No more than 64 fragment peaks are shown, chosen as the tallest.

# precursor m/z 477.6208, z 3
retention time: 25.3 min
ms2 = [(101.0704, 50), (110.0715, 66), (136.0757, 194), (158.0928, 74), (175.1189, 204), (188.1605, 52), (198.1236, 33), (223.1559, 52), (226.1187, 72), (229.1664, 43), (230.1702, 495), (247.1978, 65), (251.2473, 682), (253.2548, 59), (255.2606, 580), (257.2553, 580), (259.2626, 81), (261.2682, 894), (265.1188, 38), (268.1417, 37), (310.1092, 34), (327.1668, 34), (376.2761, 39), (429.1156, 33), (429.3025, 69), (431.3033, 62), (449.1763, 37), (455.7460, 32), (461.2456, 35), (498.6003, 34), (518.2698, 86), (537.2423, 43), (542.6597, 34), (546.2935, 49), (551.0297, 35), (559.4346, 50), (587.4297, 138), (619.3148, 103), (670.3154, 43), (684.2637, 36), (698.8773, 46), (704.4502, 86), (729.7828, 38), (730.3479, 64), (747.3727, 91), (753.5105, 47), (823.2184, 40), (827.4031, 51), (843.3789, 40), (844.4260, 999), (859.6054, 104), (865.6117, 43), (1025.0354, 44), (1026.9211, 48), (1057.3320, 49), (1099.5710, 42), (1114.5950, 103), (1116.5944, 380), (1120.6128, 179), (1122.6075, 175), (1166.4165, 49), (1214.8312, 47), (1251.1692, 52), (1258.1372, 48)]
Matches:
1) (tmt)-K(tmt)PQTGSAQR | 99%
Mods: a TMT 6/10/11-plex tag on the N-terminus and a TMT 6/10/11-plex tag on K1; Formula: C55[13C]8H109N17[15N]2O18; Calculated mass: 1429.8407 Da; Precursor error: -0.1 ppm; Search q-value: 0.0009; Organism: Mytilus galloprovincialis; Measured neutral mass: 1429.841 Da
Annotated peaks: 101.0704: immonium Q; 158.0928: y1-NH3; 175.1189: y1; 230.1702: whole tag; 327.1668: internal-PQT; 461.2456: y4; 518.2698: y5; 559.4346: a1; 587.4297: b1; 619.3148: y6; 730.3479: y7-NH3; 747.3727: y7; 827.4031: y8-NH3; 844.4260: y8

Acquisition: Sampled organism(s): Mytilus galloprovincialis. Sample details: run type: fraction series; material: gills; mixed conditions: control, solvent control (acetone) and TDCPP 10 µg/L at 7 and 28 days; extract: high pH reversed-phase peptide fraction; fraction: fraction 7. Proteins were subjected to digestion with trypsin. The measurements were made on LTQ Orbitrap Elite.